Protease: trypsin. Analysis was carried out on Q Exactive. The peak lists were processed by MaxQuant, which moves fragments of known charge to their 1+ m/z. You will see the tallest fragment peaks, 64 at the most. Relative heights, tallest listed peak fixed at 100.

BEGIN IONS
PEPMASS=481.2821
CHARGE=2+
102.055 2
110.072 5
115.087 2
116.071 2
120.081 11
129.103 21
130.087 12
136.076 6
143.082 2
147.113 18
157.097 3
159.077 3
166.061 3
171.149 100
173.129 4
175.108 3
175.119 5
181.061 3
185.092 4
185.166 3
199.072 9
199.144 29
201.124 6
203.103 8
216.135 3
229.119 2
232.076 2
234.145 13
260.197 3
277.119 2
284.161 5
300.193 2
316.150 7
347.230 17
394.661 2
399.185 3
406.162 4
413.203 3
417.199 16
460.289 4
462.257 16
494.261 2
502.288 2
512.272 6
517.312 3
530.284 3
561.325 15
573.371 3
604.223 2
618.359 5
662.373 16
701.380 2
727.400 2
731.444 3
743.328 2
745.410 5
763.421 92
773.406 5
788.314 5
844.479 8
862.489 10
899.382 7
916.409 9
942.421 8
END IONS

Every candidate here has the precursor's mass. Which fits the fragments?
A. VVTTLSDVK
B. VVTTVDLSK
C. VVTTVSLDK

B, which is VVTTVDLSK. Matched b and y fragment ions: 7 for A, 10 for B and 8 for C.

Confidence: 99%
Peaks accounted for:
ion	m/z
y(1)-H2O	129.103
y(1)-NH3	130.087
y(1)	147.113
a(2)	171.149
int. VT-CO	173.129
int. TT-CO	175.108
int. TT-H2O	185.092
b(2)	199.144
int. VT	201.124
int. TT	203.103
y(2)-H2O	216.135
int. DL	229.119
y(2)	234.145
b(3)	300.193
int. TVD	316.150
y(3)	347.230
int. TTVD	417.199
y(4)	462.257
y(5)	561.325
y(6)	662.373
y(7)-H2O	745.410
y(7)	763.421
y(8)-H2O	844.479
y(8)	862.489